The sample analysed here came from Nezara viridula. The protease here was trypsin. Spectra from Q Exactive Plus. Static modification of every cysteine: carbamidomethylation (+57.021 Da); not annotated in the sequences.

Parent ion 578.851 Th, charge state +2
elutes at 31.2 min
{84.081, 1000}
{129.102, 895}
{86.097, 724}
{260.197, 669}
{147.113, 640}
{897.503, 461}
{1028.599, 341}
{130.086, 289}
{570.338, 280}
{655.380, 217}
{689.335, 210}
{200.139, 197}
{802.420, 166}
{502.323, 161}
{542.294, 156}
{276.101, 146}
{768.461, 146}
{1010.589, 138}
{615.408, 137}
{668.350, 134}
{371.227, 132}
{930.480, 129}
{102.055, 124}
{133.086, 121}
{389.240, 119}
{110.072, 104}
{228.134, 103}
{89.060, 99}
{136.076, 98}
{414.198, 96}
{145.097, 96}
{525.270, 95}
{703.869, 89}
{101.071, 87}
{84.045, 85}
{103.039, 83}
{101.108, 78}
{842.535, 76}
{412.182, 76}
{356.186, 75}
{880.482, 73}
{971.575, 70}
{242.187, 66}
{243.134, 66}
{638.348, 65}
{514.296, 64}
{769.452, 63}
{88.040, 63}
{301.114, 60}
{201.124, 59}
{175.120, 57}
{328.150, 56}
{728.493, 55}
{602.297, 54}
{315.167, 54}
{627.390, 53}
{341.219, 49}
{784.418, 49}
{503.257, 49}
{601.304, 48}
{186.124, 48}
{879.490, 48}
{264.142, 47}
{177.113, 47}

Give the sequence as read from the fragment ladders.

Precursor (2+) at m/z 578.851: neutral mass 1155.687 Da.

The y ions, taken from the C-terminus, build up from water plus a proton (19.018):
y1 147.113: +128.095 = K
y2 260.197: +113.084 = L/I
y3 389.240: +129.043 = E
y4 502.323: +113.083 = L/I
y5 615.408: +113.085 = L/I
y6 728.493: +113.085 = L/I
y7 842.535: +114.042 = N
y8 971.575: +129.040 = E
y9 1028.599: +57.024 = G
The last y ion falls 128.10 short of MH+, which corresponds to K

The b series is read from the N-terminus and starts from a proton (1.007):
b2 186.124: +185.117 = a mass that would fit G + K
b3 315.167: +129.043 = E
b5 542.294: +227.127 = a mass that would fit A + R, or L/I + N, or Q + V
b6 655.380: +113.086 = L/I
b7 768.461: +113.081 = L/I
b8 897.503: +129.042 = E
b9 1010.589: +113.086 = L/I
Subtracting water and the last b ion from MH+: 128.10 = K

Calculated mass 1155.686 Da; matched peptide KGENIILELK. The mass differences alone cannot distinguish L from I.

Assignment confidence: confident
Peak annotations: 147.11 [y1 +K], 260.20 [y2 +L], 389.24 [y3 +E], 502.32 [y4 +L], 615.41 [y5 +I], 728.49 [y6 +I], 842.54 [y7 +N], 971.58 [y8 +E], 1028.60 [y9 +G], 186.12 [b2 +KG], 315.17 [b3 +E], 542.29 [b5 +NI], 655.38 [b6 +I], 768.46 [b7 +L], 897.50 [b8 +E], 1010.59 [b9 +L], 129.10 [y1-H2O], 130.09 [y1-NH3], 242.19 [y2-H2O], 371.23 [y3-H2O], 412.18 [b4-NH3], 525.27 [b5-NH3], 638.35 [b6-NH3], 879.49 [b8-H2O], 880.48 [b8-NH3], 101.11 [a1], 514.30 [a5], 570.34 [prec-NH3²⁺], 200.14 [int(NI-CO)], 228.13 [int(NI)], 243.13 [int(LE)], 301.11 [int(GEN)], 341.22 [int(NII)], 414.20 [int(GENI)], 84.05 [imm(E-H2O)], 84.08 [imm(K-NH3)], 86.10 [imm(L/I)], 102.06 [imm(E)]